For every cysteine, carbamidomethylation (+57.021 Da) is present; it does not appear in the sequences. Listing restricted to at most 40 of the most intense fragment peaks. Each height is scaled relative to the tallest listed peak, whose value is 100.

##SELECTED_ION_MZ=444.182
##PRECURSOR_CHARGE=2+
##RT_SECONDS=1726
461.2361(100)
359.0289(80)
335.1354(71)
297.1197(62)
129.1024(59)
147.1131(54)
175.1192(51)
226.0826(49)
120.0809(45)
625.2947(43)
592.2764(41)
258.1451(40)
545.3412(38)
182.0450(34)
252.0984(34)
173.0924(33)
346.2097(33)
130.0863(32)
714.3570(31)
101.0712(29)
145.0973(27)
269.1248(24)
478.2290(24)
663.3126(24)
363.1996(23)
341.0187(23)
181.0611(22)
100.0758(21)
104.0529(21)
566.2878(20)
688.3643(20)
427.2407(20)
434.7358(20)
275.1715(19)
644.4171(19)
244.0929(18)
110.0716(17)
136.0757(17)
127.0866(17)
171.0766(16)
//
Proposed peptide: DM[+15.9949]FDSTR
Certainty: 98%
Competing matches: none close
Theoretical neutral mass: 886.3491 Da; Intensity explained: 15%; Bond coverage: 4 of 6; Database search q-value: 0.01; Measured neutral mass: 886.349 Da
Explained peaks: 175.1192 y1, 120.0809 F immonium, 625.2947 y5, 478.2290 y4, 363.1996 y3, 104.0529 M immonium

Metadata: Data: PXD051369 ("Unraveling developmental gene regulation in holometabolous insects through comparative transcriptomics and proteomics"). Species of origin: Bombyx mori. Protease used: trypsin. Fragmentation by HCD; spectra measured on Orbitrap Exploris 480.